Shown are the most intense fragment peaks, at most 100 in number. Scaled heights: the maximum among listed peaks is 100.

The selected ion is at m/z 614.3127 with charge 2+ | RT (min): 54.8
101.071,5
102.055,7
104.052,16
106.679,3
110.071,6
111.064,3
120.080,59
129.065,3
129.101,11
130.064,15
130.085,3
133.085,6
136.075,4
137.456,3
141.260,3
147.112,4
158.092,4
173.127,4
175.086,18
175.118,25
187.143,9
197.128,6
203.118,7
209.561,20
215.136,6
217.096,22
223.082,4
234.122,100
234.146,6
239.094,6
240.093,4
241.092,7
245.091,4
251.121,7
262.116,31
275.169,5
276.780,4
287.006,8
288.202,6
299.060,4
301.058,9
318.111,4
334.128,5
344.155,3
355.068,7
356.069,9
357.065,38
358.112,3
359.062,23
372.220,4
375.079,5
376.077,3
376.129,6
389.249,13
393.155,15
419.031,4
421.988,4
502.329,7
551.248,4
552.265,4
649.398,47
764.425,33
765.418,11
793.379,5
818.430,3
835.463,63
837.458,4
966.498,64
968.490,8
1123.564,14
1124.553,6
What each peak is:
  175.118 y1
  288.202 y2
  389.249 y3
  502.329 y4
  649.398 y5
  764.425 y6
  835.463 y7
  966.498 y8
  262.116 b2
  393.155 b3
  158.092 y1-NH3
  372.220 y3-NH3
  818.430 y7-NH3
  245.091 b2-NH3
  376.129 b3-NH3
  234.122 a2
  187.143 internal IT-CO
  197.128 internal IT-H2O
  215.136 internal IT
  318.111 internal MAD
  104.052 M immonium
  120.080 F immonium
Interpretation: NFMADFITIR
Match probability: 99%
Elemental formula: C56H86N14O15S
Explained intensity: 59%
Bonds covered: 8 of 9
Measured neutral mass: 1226.611 Da
Stretches of unproven order: N1-F2

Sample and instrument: The digestion used trypsin. Instrument: Q Exactive HF-X.